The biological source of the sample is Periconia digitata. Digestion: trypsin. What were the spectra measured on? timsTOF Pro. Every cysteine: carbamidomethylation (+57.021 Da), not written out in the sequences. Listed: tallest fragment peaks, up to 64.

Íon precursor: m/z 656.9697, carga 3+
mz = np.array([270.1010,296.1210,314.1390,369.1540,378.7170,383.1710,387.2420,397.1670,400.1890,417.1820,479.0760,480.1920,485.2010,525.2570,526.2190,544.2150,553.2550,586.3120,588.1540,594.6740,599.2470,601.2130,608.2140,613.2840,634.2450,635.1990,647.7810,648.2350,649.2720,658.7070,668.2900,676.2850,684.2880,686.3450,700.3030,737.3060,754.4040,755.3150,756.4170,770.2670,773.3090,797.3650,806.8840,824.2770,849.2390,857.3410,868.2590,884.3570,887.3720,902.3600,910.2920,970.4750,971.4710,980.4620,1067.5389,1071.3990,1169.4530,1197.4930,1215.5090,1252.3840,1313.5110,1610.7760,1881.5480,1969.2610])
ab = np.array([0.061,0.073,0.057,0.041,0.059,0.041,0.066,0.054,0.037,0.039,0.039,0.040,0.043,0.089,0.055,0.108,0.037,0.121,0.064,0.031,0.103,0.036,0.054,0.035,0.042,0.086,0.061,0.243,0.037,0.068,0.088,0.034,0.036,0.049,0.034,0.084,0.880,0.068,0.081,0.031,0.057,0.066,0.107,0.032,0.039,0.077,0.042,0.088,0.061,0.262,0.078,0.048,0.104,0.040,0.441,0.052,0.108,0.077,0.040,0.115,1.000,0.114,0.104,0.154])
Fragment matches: 586.3120 -> y6, 754.4040 -> y8 +PA, 970.4750 -> y10 +SE, 1067.5389 -> y11 +P, 1610.7760 -> y16, 902.3600 -> b9, 1215.5090 -> b12 +PSE, 525.2570 -> y11-H2O++, 797.3650 -> y16-NH3++, 668.2900 -> b7-H2O, 755.3150 -> b8-H2O, 884.3570 -> b9-H2O, 1197.4930 -> b12-H2O, 553.2550 -> internal PSEPAA
Possible peptides:
- ESAAPETSEPSEPAAEPAAK (90%)
Modifications: none; Bonds covered: 5 of 19; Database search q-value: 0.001; Neutral mass: 1967.887 Da; Order not shown by the fragments: E1-A4, P5-E9, S11-E12, P13-A14, A15-K20